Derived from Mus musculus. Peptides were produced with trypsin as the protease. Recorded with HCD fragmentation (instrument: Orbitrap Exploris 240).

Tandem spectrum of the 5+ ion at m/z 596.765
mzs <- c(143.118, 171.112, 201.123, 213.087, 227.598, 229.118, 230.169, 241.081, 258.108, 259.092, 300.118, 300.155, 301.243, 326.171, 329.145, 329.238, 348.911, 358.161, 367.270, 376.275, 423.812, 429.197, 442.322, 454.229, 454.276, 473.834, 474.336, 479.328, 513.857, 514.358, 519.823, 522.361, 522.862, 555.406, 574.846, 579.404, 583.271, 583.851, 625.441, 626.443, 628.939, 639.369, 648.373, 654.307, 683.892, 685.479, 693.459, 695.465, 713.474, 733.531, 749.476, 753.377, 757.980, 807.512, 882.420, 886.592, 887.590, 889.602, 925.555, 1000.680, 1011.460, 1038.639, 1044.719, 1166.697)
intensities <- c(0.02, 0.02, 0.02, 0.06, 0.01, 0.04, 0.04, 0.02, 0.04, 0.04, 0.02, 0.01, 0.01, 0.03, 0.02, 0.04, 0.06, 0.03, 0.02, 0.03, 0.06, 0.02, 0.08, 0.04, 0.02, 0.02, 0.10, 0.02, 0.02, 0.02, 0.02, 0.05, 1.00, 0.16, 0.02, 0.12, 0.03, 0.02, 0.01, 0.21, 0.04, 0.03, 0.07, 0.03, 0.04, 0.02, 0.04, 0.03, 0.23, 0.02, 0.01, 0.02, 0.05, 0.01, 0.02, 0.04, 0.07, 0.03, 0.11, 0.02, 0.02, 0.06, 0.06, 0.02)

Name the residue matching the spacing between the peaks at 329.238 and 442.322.
The distance between the peaks is 113.084, which fits the residue mass of leucine or isoleucine (L/I), 113.084.

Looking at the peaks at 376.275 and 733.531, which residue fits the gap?
A difference of 357.256 is observed; it matches lysine (K) with a TMT 6/10/11-plex tag, residue mass 357.258.

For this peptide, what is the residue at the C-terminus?
Lysine (K).

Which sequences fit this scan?
(+229.16)-VLLASPDLQEAVEEVLPTLK(+229.16)K(+229.16), 0.99

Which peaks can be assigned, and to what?
143.118 = int(AV-CO), 171.112 = int(AV), 201.123 = int(DL-CO), 213.087 = int(PD), 229.118 = int(DL), 230.169 = cleaved tag, 241.081 = int(EE-H2O), 258.108 = int(QE), 259.092 = int(EE), 300.118 = int(SPD), 300.155 = int(EAV), 301.243 = a1, 326.171 = int(PDL), 329.145 = int(QEA), 329.238 = b1, 348.911 = y5+++, 358.161 = int(VEE), 367.270 = y2++, 376.275 = y1, 423.812 = y3++, 429.197 = int(EAVE), 442.322 = b2, 454.229 = int(PDLQ), 474.336 = y4++, 513.857 = y5-H2O++, 514.358 = y5-H2O++ M+1, 522.862 = y5++, 555.406 = b3, 579.404 = y6++, 583.271 = int(PDLQE), 626.443 = b4, 628.939 = y7++, 654.307 = int(PDLQEA), 685.479 = a5, 693.459 = y8++, 695.465 = b5-H2O, 713.474 = b5, 733.531 = y2, 757.980 = y9++, 807.512 = y10++, 925.555 = b7, 1038.639 = b8, 1044.719 = y5, 1166.697 = b9